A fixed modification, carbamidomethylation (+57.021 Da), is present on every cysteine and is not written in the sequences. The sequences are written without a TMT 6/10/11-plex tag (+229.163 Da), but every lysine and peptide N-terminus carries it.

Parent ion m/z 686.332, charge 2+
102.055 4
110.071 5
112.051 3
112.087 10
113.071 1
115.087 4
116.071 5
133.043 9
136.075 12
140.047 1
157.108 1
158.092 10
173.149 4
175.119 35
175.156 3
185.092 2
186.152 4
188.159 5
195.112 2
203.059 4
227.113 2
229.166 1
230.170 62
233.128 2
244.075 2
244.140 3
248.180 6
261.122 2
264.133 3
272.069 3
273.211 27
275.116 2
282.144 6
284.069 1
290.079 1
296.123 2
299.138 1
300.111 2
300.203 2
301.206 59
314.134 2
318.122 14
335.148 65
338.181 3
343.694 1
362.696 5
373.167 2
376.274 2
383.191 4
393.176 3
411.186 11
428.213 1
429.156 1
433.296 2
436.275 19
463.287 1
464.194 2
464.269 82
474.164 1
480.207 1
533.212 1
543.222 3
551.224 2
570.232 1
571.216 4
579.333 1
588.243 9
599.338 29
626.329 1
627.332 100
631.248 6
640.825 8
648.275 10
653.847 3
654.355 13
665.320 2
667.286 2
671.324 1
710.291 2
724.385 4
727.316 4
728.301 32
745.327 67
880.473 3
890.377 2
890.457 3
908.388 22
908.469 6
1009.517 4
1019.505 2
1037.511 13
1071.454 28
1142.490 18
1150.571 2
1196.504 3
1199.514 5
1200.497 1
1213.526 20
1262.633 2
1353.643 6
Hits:
1. AYYPPSECR (0.99)
PTMs: only the fixed ones; Monoisotopic mass: 1370.6492 Da; Intensity explained: 81%; Bond coverage: 8 of 8; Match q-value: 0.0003; Measured neutral mass: 1370.649 Da; Order not shown by the fragments: none
Labelled peaks: 627.332 b3+, 464.269 b2+, 745.327 y6+, 335.148 y2+, 230.170 tag ion, 301.206 b1+, 175.119 y1+, 728.301 y6-NH3+, 599.338 a3+, 1071.454 y8+, 273.211 a1+, 908.388 y7+, 436.275 a2+, 318.122 y2-NH3+, 1037.511 b7+, 136.075 Y immonium, 411.186 PPSE internal, 648.275 y5+, 158.092 y1-NH3+, 112.087 R-NH3 immonium, 133.043 C(cam) immonium, 631.248 y5-NH3+, 908.469 b6+, 282.144 PPS internal, 571.216 PPSEC internal, 1009.517 a7+, 724.385 b4+, 102.055 E immonium, 727.316 y6-H2O+, 264.133 PPS-H2O internal, 890.457 b6-H2O+, 272.069 EC-H2O internal, 880.473 a6+, 551.224 y4+, 373.167 y6++, 314.134 PSE internal, 261.122 YP internal, 1019.505 b7-H2O+, 185.092 PS internal, 195.112 PP internal, 464.194 y3+, 890.377 y7-H2O+, 296.123 PSE-H2O internal, 233.128 YP-CO internal, 157.108 y1-H2O+, 474.164 PSEC internal, 533.212 y4-H2O+, 290.079 EC internal

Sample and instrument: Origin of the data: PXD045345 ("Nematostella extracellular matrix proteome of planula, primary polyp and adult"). The sample was obtained from Nematostella vectensis. Experimental condition: material: decellularized mesoglea (extracellular matrix). Protease used: trypsin. The experiment used Q Exactive as its mass spectrometer.